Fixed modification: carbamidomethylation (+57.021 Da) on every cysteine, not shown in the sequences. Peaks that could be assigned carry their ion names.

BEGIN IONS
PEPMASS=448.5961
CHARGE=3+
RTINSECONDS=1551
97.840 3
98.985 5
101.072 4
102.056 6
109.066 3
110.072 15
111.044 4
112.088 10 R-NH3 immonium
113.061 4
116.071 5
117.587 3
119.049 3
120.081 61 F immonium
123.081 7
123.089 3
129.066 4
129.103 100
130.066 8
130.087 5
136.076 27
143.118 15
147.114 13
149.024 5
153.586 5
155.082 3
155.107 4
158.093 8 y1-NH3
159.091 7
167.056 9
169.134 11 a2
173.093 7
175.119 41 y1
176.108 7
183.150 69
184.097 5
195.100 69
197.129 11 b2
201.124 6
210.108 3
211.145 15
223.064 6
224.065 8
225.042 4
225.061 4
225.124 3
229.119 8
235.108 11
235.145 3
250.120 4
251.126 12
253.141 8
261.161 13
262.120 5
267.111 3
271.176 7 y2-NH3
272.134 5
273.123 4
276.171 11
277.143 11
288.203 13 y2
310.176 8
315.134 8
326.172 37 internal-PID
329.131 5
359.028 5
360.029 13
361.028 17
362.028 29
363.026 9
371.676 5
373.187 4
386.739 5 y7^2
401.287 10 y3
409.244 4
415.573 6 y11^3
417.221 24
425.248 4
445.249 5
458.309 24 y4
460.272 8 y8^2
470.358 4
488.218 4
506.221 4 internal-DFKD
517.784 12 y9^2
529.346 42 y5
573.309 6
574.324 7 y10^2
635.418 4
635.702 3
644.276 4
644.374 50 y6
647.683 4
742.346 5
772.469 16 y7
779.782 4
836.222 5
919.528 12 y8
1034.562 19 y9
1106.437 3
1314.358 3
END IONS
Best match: VPIDFKDAGLLR
Estimated confidence: 99%
Theoretical neutral mass: 1342.7609 Da
Precursor error: +4.1 ppm
Intensity explained: 35%
Protein match: Small ribosomal subunit protein bS18 (rpsR, A0A0K2G8B0)
Location: 25-36
Neutral mass: 1342.766 Da
Stretches of unproven order: none

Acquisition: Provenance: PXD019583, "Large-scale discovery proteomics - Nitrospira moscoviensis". The sample analysed here came from Nitrospira moscoviensis. Cleaved with trypsin. Mass spectrometer: Q Exactive.